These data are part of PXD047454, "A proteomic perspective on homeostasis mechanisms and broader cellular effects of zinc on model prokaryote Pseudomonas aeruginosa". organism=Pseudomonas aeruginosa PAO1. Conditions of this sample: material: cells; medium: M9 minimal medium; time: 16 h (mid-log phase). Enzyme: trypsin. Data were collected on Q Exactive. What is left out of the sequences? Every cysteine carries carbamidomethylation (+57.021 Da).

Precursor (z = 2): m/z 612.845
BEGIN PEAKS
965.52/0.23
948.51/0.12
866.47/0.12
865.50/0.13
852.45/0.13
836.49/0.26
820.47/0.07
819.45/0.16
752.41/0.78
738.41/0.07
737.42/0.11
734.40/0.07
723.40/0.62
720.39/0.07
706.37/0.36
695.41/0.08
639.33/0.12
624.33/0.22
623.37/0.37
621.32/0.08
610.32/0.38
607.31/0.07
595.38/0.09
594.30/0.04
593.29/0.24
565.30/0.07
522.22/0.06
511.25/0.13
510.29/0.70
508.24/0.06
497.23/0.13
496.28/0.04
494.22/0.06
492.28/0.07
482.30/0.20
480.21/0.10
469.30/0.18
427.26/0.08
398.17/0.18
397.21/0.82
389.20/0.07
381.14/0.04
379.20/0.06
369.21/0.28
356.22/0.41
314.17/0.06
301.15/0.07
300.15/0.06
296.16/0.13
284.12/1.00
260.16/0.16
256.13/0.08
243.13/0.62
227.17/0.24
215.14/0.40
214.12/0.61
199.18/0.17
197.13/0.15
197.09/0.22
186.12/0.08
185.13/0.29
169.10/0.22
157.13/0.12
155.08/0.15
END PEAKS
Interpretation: VNPGEILIEIAG [high, 99%]
Bond coverage: 6 of 11
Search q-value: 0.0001
Species: Pseudomonas aeruginosa
Stretches of unproven order: V1-N2, P3-E5, I10-G12
Peaks accounted for:
- 186.12: a2+
- 197.09: b2-NH3+
- 214.12: b2+
- 260.16: y3+
- 284.12: int(PGE)
- 296.16: int(EIA-H2O)
- 300.15: int(GEI)
- 314.17: int(EIA)
- 356.22: int(EIL)
- 389.20: y4+
- 397.21: int(PGEI)
- 398.17: int(NPGE)
- 427.26: int(IEIA)
- 469.30: int(EILI)
- 480.21: b5-NH3+
- 497.23: b5+
- 510.29: int(PGEIL)
- 593.29: b6-NH3+
- 610.32: b6+
- 623.37: int(PGEILI)
- 695.41: a7+
- 706.37: b7-NH3+
- 723.40: b7+
- 819.45: b8-NH3+
- 836.49: b8+
- 965.52: b9+